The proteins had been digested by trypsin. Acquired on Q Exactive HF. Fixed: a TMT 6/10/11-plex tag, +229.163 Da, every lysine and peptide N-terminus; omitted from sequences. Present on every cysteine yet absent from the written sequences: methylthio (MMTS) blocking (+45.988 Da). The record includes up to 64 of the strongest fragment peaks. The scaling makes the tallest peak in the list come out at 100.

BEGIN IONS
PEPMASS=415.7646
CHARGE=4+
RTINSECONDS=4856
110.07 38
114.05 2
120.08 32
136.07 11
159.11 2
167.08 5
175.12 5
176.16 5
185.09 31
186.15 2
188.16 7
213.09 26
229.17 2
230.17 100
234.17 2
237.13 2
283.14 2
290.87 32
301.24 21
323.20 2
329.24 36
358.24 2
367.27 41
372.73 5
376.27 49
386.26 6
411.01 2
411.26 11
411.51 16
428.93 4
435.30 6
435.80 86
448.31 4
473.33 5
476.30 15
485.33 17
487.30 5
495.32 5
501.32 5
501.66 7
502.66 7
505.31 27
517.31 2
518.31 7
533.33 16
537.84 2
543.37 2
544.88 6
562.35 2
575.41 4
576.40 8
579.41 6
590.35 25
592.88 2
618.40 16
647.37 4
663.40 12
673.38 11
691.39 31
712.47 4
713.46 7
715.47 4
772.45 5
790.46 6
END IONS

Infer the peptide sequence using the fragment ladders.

Taking the precursor at m/z 415.7646 with its charge of 4+, we get a neutral mass of 1659.029 Da.

b-ion ladder, read starting at the N-terminus, from a single proton (1.007):
b1 329.24: +328.23 = V with the terminal +229.16
b2 476.30: +147.06 = F
b3 533.33: +57.03 = G
b4 590.35: +57.02 = G
b5 691.39: +101.04 = T
b6 790.46: +99.07 = V
Step from the last b ion to MH+ less water: 851.57 = unidentified residues

Together the steps give VFGGTV<851.57>, with each open stretch written as its mass.

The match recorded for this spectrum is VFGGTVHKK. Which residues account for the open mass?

- HK(tmt)K(tmt): calculated 851.575, observed 851.57
Whole peptide: calculated 1659.044 Da, measured 1659.029.

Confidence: very strong
Peak labels: 110.07 = imm H; 120.08 = imm F; 230.17 = intact tag; 237.13 = int VH; 290.87 = y3+++; 301.24 = a1; 329.24 = b1; 367.27 = y2++; 376.27 = y1; 411.26 = p-H2O++++; 411.51 = p-H2O++++ iso1; 428.93 = b8+++; 435.80 = y3++; 448.31 = a2; 476.30 = b2; 485.33 = y4++; 495.32 = int HK; 533.33 = b3; 562.35 = a4; 590.35 = b4; 592.88 = y7++; 663.40 = a5; 673.38 = b5-H2O; 691.39 = b5; 772.45 = b6-H2O; 790.46 = b6